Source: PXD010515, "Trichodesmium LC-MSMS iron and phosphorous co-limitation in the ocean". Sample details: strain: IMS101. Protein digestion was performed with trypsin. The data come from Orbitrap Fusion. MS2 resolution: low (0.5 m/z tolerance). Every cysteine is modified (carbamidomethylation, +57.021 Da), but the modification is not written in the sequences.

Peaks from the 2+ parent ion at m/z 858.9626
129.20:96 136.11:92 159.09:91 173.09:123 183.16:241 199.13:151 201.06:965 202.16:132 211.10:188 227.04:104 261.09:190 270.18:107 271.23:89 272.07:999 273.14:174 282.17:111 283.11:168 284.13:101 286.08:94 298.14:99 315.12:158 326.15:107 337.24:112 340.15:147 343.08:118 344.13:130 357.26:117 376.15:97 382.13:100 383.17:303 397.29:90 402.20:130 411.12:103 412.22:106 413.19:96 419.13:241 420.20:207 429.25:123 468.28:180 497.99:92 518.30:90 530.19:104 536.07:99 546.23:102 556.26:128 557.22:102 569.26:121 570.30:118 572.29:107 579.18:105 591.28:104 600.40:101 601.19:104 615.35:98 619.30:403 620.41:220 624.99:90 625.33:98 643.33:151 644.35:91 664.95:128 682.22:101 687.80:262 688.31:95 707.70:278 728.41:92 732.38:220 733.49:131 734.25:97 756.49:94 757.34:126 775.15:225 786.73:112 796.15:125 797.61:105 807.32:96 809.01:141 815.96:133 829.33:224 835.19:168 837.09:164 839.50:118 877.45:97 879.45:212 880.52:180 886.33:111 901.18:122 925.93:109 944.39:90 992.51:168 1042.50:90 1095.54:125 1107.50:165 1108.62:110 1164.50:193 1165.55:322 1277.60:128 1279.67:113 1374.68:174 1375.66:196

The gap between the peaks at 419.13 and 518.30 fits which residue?
gap=99.17; residue=valine (V); residue mass=99.07

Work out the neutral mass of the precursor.
Take the m/z, subtract 1.00728, multiply what remains by 2, and you get 1715.911 Da.

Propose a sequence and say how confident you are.
AEAAPLGDLFITVTGNK, 0.99

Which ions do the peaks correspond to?
173.09: a2, 201.06: b2, 261.09: y2, 272.07: b3, 315.12: a4, 343.08: b4, 412.22: a5, 419.13: y4, 518.30: y5, 619.30: y6, 687.80: y13^2+, 732.38: y7, 733.49: y7 isotope, 879.45: y8, 992.51: y9, 1107.50: y10, 1108.62: y10 isotope, 1164.50: y11, 1277.60: y12, 1374.68: y13

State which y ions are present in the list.
y2, y4, y5, y6, y7, y8, y9, y10, y11, y12 and y13.